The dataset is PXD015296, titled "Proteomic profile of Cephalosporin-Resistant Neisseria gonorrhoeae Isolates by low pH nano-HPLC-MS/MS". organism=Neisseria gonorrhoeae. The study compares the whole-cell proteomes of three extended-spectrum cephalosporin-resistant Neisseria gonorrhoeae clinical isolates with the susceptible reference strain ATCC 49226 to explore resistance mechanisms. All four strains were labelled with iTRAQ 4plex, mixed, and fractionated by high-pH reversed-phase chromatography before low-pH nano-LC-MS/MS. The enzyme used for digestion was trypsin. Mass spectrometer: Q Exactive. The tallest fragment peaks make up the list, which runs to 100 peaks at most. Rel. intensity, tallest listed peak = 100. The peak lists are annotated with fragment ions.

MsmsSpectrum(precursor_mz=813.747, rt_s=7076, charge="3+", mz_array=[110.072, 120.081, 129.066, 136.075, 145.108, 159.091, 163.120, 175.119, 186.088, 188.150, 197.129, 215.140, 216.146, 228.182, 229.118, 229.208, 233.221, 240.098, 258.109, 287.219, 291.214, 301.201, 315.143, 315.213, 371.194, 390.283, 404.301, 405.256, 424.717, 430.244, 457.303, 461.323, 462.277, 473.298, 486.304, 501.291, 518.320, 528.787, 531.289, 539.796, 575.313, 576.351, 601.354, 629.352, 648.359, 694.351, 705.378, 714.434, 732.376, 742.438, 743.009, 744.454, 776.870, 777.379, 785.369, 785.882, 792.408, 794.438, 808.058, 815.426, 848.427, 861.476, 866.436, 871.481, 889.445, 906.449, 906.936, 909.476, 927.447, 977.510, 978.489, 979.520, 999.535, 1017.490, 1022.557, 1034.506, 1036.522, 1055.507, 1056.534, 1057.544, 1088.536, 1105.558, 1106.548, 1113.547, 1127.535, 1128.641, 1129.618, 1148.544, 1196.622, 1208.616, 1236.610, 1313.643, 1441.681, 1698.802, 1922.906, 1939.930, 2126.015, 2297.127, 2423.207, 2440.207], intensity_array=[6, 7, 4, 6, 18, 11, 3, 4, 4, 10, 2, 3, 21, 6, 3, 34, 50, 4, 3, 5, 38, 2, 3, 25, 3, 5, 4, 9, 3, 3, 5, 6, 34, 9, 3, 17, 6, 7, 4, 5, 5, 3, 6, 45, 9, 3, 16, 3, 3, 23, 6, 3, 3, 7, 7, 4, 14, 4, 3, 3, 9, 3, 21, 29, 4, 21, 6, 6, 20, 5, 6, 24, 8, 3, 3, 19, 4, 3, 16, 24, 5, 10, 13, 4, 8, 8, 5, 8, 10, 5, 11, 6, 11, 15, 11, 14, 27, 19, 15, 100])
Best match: unknown
Observed mass: 2438.219 Da